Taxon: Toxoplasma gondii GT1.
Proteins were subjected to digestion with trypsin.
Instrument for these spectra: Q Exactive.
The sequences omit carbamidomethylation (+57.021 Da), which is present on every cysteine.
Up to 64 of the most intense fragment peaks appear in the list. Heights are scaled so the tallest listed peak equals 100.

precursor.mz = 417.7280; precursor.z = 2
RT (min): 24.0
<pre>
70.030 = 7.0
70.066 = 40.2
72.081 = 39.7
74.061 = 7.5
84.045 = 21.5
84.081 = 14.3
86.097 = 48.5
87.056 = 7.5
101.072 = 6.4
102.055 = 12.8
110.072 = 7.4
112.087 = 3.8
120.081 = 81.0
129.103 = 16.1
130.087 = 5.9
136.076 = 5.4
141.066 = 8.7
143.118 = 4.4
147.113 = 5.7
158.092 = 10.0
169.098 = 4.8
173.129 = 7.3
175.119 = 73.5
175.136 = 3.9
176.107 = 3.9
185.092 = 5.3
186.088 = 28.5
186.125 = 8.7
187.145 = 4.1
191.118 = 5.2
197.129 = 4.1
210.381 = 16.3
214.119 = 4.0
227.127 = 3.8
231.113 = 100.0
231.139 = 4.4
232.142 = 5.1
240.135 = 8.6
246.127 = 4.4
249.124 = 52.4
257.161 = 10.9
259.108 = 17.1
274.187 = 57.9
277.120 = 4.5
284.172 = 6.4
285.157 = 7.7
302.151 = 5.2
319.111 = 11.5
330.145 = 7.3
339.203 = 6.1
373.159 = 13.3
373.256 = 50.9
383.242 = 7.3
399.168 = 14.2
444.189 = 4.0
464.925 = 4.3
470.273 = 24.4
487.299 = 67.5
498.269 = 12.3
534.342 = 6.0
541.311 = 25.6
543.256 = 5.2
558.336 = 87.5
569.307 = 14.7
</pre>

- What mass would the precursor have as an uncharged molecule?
  Neutral mass: 833.441 Da; formula: (m/z − 1.00728) × 2.

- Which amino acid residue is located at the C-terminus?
  That is arginine (R).

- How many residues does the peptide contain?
  The peptide is 7 residues long.

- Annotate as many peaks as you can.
  175.119 y1 +R; 274.187 y2 +V; 373.256 y3 +V; 487.299 y4 +N; 558.336 y5 +A; 277.120 b2 +EF; 158.092 y1-NH3; 257.161 y2-NH3; 470.273 y4-NH3; 541.311 y5-NH3; 259.108 b2-H2O; 330.145 b3-H2O; 444.189 b4-H2O; 543.256 b5-H2O; 102.055 a1; 249.124 a2; 186.088 int. AN; 186.125 int. NV-CO; 214.119 int. NV; 285.157 int. ANV; 72.081 immonium V; 84.045 immonium E-H2O; 87.056 immonium N; 112.087 immonium R-NH3; 120.081 immonium F

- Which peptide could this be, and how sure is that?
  {"EFANVVR": "99%"}

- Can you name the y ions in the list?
  y1, y2, y3, y4 and y5.